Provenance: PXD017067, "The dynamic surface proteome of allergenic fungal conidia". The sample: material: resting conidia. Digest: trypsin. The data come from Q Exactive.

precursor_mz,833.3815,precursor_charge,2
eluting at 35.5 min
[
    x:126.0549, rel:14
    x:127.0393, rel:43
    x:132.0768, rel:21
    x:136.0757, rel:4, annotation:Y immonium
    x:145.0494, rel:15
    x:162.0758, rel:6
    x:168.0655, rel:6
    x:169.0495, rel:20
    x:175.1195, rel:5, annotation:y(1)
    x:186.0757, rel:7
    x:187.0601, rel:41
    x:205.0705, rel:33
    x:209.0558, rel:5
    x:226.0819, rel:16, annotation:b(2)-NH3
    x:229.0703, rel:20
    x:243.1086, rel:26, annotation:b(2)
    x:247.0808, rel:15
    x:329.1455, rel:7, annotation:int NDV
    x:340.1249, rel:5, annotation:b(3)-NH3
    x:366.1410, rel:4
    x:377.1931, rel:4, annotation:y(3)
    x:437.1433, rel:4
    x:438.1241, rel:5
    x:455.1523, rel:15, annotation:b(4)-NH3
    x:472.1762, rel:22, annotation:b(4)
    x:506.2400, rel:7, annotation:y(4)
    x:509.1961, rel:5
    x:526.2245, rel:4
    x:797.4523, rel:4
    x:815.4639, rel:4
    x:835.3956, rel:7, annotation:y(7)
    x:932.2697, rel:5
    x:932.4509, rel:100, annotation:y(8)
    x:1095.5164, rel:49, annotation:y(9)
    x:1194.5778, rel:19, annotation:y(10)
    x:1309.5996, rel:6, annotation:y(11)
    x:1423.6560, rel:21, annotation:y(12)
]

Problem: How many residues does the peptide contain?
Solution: Length: 14 residues.

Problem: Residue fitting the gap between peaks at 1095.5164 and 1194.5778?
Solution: Here the gap is 99.0614, a match for valine (V) with its residue mass of 99.0684.

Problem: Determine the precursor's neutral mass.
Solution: 1664.748 Da, obtained as 2 × (m/z − 1.00728).

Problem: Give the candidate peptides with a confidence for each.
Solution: NQNDVYPSLEEMAR, 99%

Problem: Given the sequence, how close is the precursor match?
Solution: +1.2 ppm, based on a calculated m/z of 833.3805.

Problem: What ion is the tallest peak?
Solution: m/z 932.4509 represents y(8), namely the last 8 residues (PSLEEMAR), charge 1+.

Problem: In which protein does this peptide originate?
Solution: Alkaline phosphatase (AFUA_2G03110, Q4WI47, Aspergillus fumigatus), residues 309 to 322.